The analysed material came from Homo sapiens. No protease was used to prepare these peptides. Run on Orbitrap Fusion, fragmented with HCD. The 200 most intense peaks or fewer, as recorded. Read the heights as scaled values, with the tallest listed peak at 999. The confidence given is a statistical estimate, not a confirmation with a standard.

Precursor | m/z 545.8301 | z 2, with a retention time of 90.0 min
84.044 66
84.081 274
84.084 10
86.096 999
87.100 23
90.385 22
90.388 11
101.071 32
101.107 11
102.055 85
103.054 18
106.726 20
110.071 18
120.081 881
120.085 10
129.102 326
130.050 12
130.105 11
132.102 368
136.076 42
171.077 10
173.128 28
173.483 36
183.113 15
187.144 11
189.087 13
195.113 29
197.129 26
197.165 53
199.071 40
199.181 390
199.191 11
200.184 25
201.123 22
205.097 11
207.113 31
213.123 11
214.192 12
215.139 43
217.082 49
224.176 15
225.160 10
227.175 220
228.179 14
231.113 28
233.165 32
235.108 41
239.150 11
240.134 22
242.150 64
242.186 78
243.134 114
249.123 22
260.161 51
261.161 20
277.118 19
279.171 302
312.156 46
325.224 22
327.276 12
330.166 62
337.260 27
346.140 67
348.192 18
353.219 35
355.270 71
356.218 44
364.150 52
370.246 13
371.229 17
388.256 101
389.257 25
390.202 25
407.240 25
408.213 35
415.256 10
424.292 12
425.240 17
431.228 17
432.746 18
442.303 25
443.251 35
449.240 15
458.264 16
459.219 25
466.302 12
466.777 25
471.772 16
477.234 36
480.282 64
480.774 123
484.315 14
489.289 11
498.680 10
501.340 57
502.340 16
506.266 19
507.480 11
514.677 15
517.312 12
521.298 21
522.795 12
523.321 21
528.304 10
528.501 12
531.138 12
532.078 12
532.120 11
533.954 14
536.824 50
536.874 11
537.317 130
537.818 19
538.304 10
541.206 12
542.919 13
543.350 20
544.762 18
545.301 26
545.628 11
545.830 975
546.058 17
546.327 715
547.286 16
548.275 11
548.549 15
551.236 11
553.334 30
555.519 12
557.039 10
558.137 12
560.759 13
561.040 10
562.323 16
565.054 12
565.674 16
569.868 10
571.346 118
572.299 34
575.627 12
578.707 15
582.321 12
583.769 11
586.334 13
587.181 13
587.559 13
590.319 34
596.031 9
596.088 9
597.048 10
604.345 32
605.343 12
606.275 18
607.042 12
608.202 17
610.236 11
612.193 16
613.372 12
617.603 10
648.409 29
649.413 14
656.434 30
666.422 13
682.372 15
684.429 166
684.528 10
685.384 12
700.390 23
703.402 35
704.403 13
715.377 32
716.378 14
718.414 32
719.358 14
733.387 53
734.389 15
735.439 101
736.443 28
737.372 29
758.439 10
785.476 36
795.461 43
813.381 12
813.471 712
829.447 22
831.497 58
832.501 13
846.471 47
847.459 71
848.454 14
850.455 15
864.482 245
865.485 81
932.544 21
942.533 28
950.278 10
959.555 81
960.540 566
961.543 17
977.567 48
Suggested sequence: LLESFLKQL
Confidence in the match: 99%
PTMs: none; Chemical formula: C52H87N11O14; Calculated mass: 1089.6434 Da; Error: +2.1 ppm; Share of listed intensity explained: 68%; Backbone bonds with an ion: 8 of 8; From protein: Sorting nexin-19 (SNX19, Q92543); Taxon: Homo sapiens; Measured neutral mass: 1089.646 Da; Residues the ladder does not order: none
Annotation:
132.102	y1+
260.161	y2+
388.256	y3+
501.340	y4+
648.409	y5+
735.439	y6+
864.482	y7+
432.746	y7++
977.567	y8+
489.289	y8++
227.175	b2+
356.218	b3+
443.251	b4+
590.319	b5+
703.402	b6+
831.497	b7+
959.555	b8+
480.282	b8++
242.150	y2-H2O+
243.134	y2-NH3+
370.246	y3-H2O+
371.229	y3-NH3+
484.315	y4-NH3+
718.414	y6-NH3+
846.471	y7-H2O+
847.459	y7-NH3+
960.540	y8-NH3+
480.774	y8-NH3++
425.240	b4-H2O+
942.533	b8-NH3+
471.772	b8-NH3++
199.181	a2+
415.256	a4+
562.323	a5+
536.824	prec-H2O++
537.317	prec-NH3++
545.830	prec++
189.087	internal ES-CO
199.071	internal ES-H2O
207.113	internal SF-CO
217.082	internal ES
233.165	internal FL-CO
235.108	internal SF
261.161	internal FL
312.156	internal LES-H2O
330.166	internal LES
346.140	internal ESF-H2O
348.192	internal SFL
364.150	internal ESF
389.257	internal FLK
477.234	internal LESF
517.312	internal FLKQ
84.044	immonium E-H2O
84.081	immonium K-NH3
86.096	immonium L/I
101.071	immonium Q
101.107	immonium K
102.055	immonium E
120.081	immonium F
87.100	immonium L/I isotope
200.184	a2+ isotope
228.179	b2+ isotope
502.340	y4+ isotope
537.818	prec-NH3++ isotope
546.327	prec++ isotope
649.413	y5+ isotope
704.403	b6+ isotope
736.443	y6+ isotope
832.501	b7+ isotope
848.454	y7-NH3+ isotope
865.485	y7+ isotope
961.543	y8-NH3+ isotope
Probable co-eluting peptide: KLLSEIEFL (2+), giving b2+ 242.186, y2+ 279.171, b3+ 355.270, y3+ 408.213, b4+ 442.303, y4+ 521.298, b5+ 571.346, b6+ 684.429, y6+ 737.372, b7+ 813.471, y7+ 850.455